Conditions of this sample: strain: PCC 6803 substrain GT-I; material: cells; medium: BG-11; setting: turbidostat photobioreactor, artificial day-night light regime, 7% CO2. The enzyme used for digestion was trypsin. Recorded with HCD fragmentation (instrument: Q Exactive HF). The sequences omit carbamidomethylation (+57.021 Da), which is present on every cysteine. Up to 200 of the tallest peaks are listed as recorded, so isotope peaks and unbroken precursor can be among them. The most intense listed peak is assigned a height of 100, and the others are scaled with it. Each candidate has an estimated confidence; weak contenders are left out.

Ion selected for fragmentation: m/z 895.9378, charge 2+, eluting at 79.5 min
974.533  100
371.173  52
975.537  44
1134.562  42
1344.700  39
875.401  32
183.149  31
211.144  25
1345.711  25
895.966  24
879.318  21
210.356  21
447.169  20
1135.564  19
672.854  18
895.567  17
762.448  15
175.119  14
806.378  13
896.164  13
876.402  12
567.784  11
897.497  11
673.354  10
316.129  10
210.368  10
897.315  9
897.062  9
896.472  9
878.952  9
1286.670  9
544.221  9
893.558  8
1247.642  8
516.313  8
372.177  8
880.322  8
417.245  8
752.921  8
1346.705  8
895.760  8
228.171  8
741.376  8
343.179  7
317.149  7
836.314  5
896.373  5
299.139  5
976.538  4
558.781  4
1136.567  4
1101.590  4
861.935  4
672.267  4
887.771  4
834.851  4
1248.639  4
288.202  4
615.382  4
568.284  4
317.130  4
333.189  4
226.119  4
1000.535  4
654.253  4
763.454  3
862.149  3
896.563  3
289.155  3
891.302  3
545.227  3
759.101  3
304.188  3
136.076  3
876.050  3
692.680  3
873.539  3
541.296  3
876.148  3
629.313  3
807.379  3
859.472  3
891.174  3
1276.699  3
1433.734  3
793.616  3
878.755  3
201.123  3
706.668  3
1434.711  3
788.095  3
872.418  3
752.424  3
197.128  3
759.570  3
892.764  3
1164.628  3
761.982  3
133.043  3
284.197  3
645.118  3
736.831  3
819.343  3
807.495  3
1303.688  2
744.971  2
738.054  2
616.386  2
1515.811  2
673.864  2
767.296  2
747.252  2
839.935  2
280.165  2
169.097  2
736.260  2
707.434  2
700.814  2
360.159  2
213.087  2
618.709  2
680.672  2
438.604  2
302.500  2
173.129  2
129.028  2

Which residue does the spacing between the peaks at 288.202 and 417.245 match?
The match is glutamate (E): gap 129.043, residue mass 129.043.

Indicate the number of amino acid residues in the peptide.
15 residues in total.

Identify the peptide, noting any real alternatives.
{"[-17.0265]-QGFMPLCPDFVVELR": 0.99}

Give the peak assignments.
974.533  y8
371.173  internal-PLC
975.537  y8 13C
1134.562  y9
1344.700  y11
183.149  internal-PL-CO
211.144  internal-PL
1345.711  y11 13C
447.169  b4
1135.564  y9 13C
672.854  y11++
762.448  y6
175.119  y1
567.784  y9++
673.354  y11++ 13C
316.129  b3
544.221  b5
1247.642  y10
516.313  y4
372.177  internal-PLC 13C
417.245  y3
1346.705  y11 13C2
976.538  y8 13C2
558.781  y9-H2O++
1136.567  y9 13C2
1248.639  y10 13C
288.202  y2
615.382  y5
568.284  y9++ 13C
317.130  b3 13C
763.454  y6 13C
545.227  b5 13C
859.472  y7-H2O
133.043  imm. C(cam)
616.386  y5 13C
213.087  internal-PD

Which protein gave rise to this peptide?
Sll0488 protein (sll0488, Q55817), residues 118 to 132.

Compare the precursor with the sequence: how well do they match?
theoretical_mz=895.9339; error=+4.4 ppm.

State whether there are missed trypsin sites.
There are none.

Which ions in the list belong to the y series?
y1, y2, y3, y4, y5, y6, y8, y9, y10 and y11.